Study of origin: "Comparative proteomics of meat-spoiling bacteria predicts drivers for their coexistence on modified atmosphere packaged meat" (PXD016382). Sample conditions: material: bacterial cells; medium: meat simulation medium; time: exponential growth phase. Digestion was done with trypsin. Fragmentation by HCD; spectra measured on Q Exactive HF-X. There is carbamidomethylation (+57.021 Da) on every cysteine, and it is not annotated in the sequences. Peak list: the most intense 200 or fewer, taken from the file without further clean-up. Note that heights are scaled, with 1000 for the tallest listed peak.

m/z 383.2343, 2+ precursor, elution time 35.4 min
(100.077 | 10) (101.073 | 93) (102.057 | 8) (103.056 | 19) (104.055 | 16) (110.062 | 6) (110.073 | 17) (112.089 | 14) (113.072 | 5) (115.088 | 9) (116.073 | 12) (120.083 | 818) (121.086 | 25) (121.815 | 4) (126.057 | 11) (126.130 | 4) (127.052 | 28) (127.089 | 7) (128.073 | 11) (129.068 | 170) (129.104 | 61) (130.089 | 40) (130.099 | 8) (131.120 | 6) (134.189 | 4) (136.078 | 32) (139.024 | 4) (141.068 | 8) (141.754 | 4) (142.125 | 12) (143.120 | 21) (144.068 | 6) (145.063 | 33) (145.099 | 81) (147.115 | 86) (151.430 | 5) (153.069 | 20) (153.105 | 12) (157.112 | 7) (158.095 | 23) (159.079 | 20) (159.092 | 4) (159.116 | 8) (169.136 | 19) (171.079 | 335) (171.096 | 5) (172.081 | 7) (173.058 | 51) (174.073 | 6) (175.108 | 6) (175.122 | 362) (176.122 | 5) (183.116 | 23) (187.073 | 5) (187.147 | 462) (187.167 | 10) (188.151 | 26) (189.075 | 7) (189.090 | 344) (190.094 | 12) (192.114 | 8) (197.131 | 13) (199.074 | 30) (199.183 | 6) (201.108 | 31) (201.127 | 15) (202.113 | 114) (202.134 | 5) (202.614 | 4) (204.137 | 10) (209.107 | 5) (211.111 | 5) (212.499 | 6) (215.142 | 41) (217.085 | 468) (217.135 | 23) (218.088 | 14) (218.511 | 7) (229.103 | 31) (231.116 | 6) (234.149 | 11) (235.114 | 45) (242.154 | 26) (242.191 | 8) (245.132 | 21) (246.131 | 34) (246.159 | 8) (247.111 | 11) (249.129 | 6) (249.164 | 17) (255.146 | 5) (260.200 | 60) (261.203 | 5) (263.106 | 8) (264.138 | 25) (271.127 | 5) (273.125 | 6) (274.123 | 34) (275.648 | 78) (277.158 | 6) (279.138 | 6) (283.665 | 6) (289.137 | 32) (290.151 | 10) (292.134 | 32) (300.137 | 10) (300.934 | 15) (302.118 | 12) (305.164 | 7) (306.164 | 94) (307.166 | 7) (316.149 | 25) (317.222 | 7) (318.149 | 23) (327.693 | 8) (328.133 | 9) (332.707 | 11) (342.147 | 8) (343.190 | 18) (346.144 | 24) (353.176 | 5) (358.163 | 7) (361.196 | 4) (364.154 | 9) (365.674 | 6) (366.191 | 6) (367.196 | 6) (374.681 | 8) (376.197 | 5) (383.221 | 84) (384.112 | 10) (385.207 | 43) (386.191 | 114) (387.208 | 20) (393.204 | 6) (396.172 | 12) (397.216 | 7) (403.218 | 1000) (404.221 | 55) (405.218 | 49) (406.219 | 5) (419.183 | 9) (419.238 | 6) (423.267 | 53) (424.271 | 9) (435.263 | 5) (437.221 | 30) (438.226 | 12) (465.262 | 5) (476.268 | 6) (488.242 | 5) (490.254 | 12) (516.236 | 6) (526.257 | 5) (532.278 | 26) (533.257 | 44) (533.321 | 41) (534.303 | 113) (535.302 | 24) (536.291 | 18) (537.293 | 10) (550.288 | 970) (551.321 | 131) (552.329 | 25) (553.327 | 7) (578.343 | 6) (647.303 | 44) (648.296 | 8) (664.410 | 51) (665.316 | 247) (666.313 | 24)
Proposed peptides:
* TLAYGLK (high)
Elemental formula: C36H60N8O10; Precursor error: +14.1 ppm; Cleavages seen: 5 of 6
Assignments:
187.147,a2
551.321,y5
534.303,y5-NH3
147.115,y1
129.104,y1-H2O
260.200,y2
664.410,y6
215.142,b2
130.089,y1-NH3
136.078,immonium Y
188.151,a2 M+1
552.329,y5 M+1
535.302,y5-NH3 M+1
197.131,b2-H2O
332.707,y6(2+)
242.191,y2-H2O
317.222,y3
261.203,y2 M+1